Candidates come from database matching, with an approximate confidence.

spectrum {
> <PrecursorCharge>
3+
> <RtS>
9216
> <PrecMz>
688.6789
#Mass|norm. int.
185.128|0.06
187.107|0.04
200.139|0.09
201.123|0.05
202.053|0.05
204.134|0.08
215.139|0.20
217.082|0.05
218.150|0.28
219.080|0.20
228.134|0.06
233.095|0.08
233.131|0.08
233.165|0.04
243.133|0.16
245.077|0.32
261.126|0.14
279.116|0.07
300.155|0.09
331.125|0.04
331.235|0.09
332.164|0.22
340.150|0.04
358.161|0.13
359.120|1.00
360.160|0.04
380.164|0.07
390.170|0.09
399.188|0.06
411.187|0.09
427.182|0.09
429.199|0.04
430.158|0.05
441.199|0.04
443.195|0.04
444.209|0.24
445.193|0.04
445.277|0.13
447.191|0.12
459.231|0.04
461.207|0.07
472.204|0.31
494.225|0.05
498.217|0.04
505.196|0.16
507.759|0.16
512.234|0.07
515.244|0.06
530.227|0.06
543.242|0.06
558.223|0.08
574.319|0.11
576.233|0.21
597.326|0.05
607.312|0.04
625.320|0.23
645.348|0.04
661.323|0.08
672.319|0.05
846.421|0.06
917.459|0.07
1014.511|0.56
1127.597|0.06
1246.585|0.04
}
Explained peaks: 215.14 -> a2, 243.13 -> b2, 427.18 -> b4-H2O, 445.19 -> b4, 459.23 -> y9²⁺, 507.76 -> y10²⁺, 645.35 -> y5, 846.42 -> y8, 917.46 -> y9, 1014.51 -> y10, 1127.60 -> y11
Potential peptides:
1. LESDLTMFIPAGSGHSVFR [0.90]
Precursor mass error: +0.1 ppm | Matched intensity: 19% | Backbone bonds with an ion: 7 of 18 | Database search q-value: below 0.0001

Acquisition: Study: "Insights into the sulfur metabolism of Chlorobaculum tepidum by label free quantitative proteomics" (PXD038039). This sample is of Chlorobaculum tepidum TLS origin. Conditions of this sample: material: whole cell lysate; time: 40 hours post incubation. Peptides were generated by digestion with trypsin. Dissociation method: HCD.